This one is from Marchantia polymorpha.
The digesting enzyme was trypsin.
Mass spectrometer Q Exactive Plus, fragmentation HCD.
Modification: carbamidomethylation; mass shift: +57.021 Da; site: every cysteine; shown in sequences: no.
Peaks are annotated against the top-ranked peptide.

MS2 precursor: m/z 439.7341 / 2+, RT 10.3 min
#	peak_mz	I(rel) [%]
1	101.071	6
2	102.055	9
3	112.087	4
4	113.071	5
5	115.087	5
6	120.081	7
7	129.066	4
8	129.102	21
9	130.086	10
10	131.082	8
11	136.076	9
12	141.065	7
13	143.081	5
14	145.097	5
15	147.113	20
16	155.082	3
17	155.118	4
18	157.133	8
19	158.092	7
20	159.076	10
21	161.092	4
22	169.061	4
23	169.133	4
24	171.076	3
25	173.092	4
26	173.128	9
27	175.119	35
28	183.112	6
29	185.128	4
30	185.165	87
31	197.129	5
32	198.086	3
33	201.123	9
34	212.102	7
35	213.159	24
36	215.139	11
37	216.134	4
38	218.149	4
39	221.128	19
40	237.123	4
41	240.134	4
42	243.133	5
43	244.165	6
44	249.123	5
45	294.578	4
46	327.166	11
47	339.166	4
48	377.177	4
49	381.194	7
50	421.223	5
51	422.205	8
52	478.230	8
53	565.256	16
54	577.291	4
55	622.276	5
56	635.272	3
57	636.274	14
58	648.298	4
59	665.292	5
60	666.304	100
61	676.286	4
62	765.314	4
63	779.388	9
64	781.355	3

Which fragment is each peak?
y(6) = 666.30, a(2) = 185.17, y(1) = 175.12, b(2) = 213.16, y(5) = 565.26, IT internal = 215.14, y(7) = 779.39, y(4) = 478.23, y(7)-H2O(2+) = 381.19, y(1)-NH3 = 158.09, IT-H2O internal = 197.13, y(6)-H2O = 648.30, immonium R-NH3 = 112.09, y(3) = 377.18

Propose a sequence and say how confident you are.
VITSTSDR [99%]

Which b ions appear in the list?
b2.

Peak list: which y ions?
y1, y3, y4, y5, y6 and y7.